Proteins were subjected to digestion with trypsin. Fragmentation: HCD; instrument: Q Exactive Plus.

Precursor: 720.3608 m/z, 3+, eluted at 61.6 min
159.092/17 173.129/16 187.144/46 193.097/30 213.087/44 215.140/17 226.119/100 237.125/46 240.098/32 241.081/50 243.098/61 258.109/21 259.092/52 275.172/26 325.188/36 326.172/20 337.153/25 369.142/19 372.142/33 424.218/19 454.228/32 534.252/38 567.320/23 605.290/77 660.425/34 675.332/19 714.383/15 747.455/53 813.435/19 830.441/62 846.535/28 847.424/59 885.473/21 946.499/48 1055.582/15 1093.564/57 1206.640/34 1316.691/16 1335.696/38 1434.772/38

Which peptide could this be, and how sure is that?
1. [Acetyl]-AEEQPQVELFVK[GG]AGSDGAK (firm)

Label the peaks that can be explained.
* 226.119 = int(QP)
* 240.098 = int(EQ-H2O)
* 241.081 = int(EE-H2O)
* 243.098 = b2
* 258.109 = int(EQ)
* 259.092 = int(EE)
* 275.172 = y3
* 325.188 = int(PQV)
* 372.142 = b3
* 424.218 = y8++
* 454.228 = int(PQVE)
* 534.252 = y6
* 605.290 = y7
* 714.383 = int(PQVELF)
* 830.441 = y15++
* 847.424 = y8
* 885.473 = y16-H2O++
* 946.499 = y9
* 1093.564 = y10
* 1206.640 = y11
* 1335.696 = y12
* 1434.772 = y13

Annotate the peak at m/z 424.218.
m/z: 424.218 | Ion: y8++ | Description: the last 8 residues (KAGSDGAK), charge 2+

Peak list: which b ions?
b2 and b3.